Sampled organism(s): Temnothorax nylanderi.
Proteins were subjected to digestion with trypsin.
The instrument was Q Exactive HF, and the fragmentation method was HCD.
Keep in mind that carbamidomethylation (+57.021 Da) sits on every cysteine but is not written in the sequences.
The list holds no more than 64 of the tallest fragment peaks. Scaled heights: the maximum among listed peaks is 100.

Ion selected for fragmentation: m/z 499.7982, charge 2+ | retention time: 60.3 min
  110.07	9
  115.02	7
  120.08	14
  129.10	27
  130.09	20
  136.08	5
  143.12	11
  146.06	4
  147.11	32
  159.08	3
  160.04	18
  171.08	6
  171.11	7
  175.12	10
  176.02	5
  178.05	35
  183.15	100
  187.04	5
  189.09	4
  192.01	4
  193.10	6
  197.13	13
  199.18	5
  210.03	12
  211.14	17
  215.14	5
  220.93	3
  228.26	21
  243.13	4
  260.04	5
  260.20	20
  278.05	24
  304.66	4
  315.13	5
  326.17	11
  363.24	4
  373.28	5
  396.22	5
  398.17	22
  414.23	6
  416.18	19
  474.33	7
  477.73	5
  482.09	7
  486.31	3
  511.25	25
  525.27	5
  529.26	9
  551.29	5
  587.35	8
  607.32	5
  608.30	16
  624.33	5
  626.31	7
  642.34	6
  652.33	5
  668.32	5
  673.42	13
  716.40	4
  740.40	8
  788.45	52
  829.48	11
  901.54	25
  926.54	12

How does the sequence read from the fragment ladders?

From precursor m/z 499.7982 and charge 2+, the neutral mass comes to 997.582 Da.

y fragments, read from the C-terminus, starting with one water and one proton (19.018):
y1 147.11: +128.09 = K
y2 260.20: +113.09 = L/I
y3 373.28: +113.08 = L/I
y4 474.33: +101.05 = T
y6 673.42: +199.09 = a gap that may be A + Q (this step gives no order)
y7 788.45: +115.03 = D
y8 901.54: +113.09 = L/I
Intact peptide (MH+) less the final y ion: 97.05 = P

b series, read from the N-terminus, starting from a proton (1.007):
b2 211.14: +210.13 = a gap that may be L/I + P (this step gives no order)
b3 326.17: +115.03 = D
b5 525.27: +199.10 = a gap that may be A + Q (this step gives no order)
b6 626.31: +101.04 = T
Between the last b ion and the whole peptide (MH+ - H2O): 354.27 = residues not identified by this step

Together the steps give PLD[199.10 Da]TLLK, with each open stretch written as its mass. I and L are not distinguished.

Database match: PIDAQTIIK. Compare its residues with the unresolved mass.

199.10 Da is AQ, whose residues add up to 199.096.
Its calculated mass is 997.581 Da, and the precursor gives 997.582.

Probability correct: 0.99
Fragment assignments:
a2	183.15
y7	788.45
y1	147.11
y1-H2O	129.10
y8	901.54
y1-NH3	130.09
y2	260.20
int DAQT	416.18
b2	211.14
b6-H2O	608.30
y6	673.42
int TI-H2O	197.13
b3	326.17
y4	474.33
b6	626.31
int AQTI	414.23
int DAQ	315.13
int TI	215.14
b5	525.27
y3	373.28